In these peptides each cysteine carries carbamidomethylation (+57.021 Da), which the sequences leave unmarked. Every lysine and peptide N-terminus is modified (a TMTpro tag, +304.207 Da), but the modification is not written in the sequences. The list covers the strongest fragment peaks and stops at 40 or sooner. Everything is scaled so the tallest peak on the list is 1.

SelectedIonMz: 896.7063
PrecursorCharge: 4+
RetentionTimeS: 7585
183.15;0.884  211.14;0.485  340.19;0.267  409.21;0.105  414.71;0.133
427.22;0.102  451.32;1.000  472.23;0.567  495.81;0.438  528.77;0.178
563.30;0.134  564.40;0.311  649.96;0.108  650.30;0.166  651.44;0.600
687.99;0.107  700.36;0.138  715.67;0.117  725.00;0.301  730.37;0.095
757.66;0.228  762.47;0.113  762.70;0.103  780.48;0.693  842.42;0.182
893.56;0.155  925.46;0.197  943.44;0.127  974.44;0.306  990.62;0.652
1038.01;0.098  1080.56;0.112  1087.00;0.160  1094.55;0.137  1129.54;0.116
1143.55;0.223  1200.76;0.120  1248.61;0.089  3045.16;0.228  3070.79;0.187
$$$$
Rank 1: EEHQDISSLDRS[Phospho]PS[Phospho]PQLPLPIESIK
Confidence in the match: 65%
Next best: EEHQDIS[Phospho]SLDRSPS[Phospho]PQLPLPIESIK (confidence 15%); EEHQDISS[Phospho]LDRSPS[Phospho]PQLPLPIESIK (confidence 15%)
Same sequence; the site is what is uncertain.
Matched peaks (first sequence):
451.32 → y_1+
183.15 → int. LP-CO
780.48 → y_4+
990.62 → y_6+
651.44 → y_3+
472.23 → b_5++
211.14 → int. LP
495.81 → y_6++
564.40 → y_2+
974.44 → b_14-H3PO4++
340.19 → int. PIE
757.66 → b_16+++
842.42 → b_12-H3PO4++
528.77 → b_6++
1087.00 → b_16-H3PO4++
893.56 → y_5+
700.36 → b_3+
563.30 → b_2+
414.71 → b_4++
943.44 → b_5+
1200.76 → y_8+
762.47 → y_4-H2O+
427.22 → int. PIES
1248.61 → b_19-H3PO4++

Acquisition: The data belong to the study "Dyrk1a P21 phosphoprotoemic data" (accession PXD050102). Sampled organism(s): Mus musculus. Sample conditions: material: whole brain; time: postnatal day 21; extract: phosphopeptide immunoaffinity enrichment. The digest was prepared with trypsin. The instrument was Orbitrap Fusion, and the fragmentation method was HCD.